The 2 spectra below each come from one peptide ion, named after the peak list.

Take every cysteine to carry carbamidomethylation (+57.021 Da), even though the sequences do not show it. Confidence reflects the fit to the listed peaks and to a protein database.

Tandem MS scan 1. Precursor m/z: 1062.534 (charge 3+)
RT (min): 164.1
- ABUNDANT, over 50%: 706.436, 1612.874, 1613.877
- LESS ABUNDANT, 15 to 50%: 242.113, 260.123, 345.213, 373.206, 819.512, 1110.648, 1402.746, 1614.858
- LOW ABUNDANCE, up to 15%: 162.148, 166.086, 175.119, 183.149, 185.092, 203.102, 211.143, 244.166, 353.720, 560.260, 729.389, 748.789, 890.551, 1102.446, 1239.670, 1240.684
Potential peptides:
1. TTGIVM(ox)DSGDGVSHTVPIYEGYALPHAILR	high, 90%
Backbone bonds with an ion: 11 of 29
Fragment annotation:
175.119 y1
183.149 int PI-CO
185.092 b2-H2O
203.102 b2
211.143 int PI
242.113 b3-H2O
260.123 b3
345.213 y6-NH3^2
353.720 y6^2
373.206 b4
706.436 y6
819.512 y7
890.551 y8
1110.648 y10
1239.670 y11
1240.684 y11 iso1
1402.746 y12
1612.874 y14
1613.877 y14 iso1

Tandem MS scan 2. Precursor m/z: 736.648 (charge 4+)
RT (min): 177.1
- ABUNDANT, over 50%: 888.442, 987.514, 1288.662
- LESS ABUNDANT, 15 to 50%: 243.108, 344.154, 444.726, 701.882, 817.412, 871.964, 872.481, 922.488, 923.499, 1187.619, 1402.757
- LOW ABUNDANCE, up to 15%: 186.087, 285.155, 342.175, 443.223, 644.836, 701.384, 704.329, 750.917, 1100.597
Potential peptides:
1. KAM(ox)LEDIAVLTGGQVITEDAGLKLENAK	high, 90%
Backbone bonds with an ion: 10 of 27
Fragment annotation:
186.087 int GQ
243.108 int GGQ
285.155 int GQV
342.175 int GGQV
344.154 b6-NH3^2
443.223 y4-H2O
444.726 b8^2
644.836 y12^2
701.384 y13^2
701.882 y13^2 iso1
704.329 b6
750.917 y14^2
817.412 b7
871.964 y17^2
888.442 b8
922.488 y18^2
987.514 b9
1100.597 b10
1187.619 y11
1288.662 y12

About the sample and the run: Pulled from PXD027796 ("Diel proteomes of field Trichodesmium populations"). Hand-picked colonies rinsed in filtered seawater, collected on 0.2 µm filters and flash frozen; SDS protein extraction, tube-gel trypsin digestion; 4 h C18 nanoLC gradient on a Q Exactive HF, MS1 m/z 380-1280, data-dependent acquisition. enzyme=trypsin. The mass spectrometer was Q Exactive HF.